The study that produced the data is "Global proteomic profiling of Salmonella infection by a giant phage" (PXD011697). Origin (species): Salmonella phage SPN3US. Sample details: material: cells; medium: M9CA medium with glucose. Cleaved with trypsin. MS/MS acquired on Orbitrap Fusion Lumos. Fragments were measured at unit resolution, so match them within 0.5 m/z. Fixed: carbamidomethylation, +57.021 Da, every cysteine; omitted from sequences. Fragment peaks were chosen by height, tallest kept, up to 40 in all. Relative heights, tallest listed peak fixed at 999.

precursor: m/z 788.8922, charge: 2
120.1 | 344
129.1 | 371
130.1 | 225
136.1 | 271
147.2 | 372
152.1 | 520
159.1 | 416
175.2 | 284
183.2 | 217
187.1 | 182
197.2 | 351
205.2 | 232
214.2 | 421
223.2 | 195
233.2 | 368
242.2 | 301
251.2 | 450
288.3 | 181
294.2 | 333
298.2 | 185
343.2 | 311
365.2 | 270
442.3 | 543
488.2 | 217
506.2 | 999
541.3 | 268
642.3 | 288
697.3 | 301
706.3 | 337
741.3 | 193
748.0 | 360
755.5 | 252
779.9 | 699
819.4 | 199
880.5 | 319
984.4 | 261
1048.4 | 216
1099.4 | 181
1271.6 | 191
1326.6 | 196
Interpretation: QLTWNDLSIPSM(ox)R - 99%
Modified residues: oxidation on M12
Molecular formula: C68H109N19O22S
Calculated mass: 1575.7715 Da
Precursor mass error: -1.1 ppm
Explained intensity: 36%
Protein match: Putative virion structural protein 25 (SPN3US_0258, G5DF01)
Measured neutral mass: 1575.770 Da
Peaks accounted for: 159.1 imm. W, 175.2 y1, 214.2 a2, 242.2 b2, 343.2 b3, 488.2 y4-H2O, 506.2 y4, 706.3 y6, 741.3 b6-NH3, 779.9 parent-H2O++, 819.4 y7, 1048.4 y9